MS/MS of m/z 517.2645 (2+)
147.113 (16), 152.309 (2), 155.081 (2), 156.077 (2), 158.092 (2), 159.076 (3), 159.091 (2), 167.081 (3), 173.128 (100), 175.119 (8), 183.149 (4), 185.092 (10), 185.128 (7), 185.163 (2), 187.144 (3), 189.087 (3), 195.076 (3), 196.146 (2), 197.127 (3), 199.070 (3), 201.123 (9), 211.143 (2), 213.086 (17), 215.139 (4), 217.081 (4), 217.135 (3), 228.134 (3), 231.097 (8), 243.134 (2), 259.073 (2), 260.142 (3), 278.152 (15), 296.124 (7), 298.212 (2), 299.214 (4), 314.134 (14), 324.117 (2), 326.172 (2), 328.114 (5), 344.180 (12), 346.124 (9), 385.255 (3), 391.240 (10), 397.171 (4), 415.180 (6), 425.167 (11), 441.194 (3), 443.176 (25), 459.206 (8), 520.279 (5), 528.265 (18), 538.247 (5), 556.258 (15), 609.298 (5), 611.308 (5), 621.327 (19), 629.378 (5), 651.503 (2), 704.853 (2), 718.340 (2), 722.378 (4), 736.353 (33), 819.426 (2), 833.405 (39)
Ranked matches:
1) SLPDTELMK | 0.99
Mods: none | Theoretical neutral mass: 1032.5161 Da | Mass error: -1.6 ppm | Bond coverage: 7 of 8 | Taxon: Homo sapiens | Precursor neutral mass: 1032.514 Da | Order not shown by the fragments: S1-L2
Interpreted peaks:
mz,ion
147.113,y1
278.152,y2
391.240,y3
520.279,y4
621.327,y5
736.353,y6
833.405,y7
201.123,b2
260.142,y2-H2O
718.340,y6-H2O
173.128,a2
183.149,int LP-CO
185.092,int PD-CO
189.087,int DT-CO
199.070,int DT-H2O
211.143,int LP
213.086,int PD
215.139,int EL-CO
217.081,int DT
231.097,int TE
243.134,int EL
296.124,int PDT-H2O
314.134,int PDT
326.172,int LPD
328.114,int DTE-H2O
344.180,int TEL
346.124,int DTE
443.176,int PDTE
459.206,int DTEL
556.258,int PDTEL

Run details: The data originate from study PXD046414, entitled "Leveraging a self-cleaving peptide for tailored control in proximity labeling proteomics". Biological source: Homo sapiens. Experimental condition: material: cells; extract: streptavidin pull-down of biotinylated proteins. Proteolysis was carried out with trypsin. MS instrument: Q Exactive HF. The peak lists were processed by MaxQuant, which moves fragments of known charge to their 1+ m/z.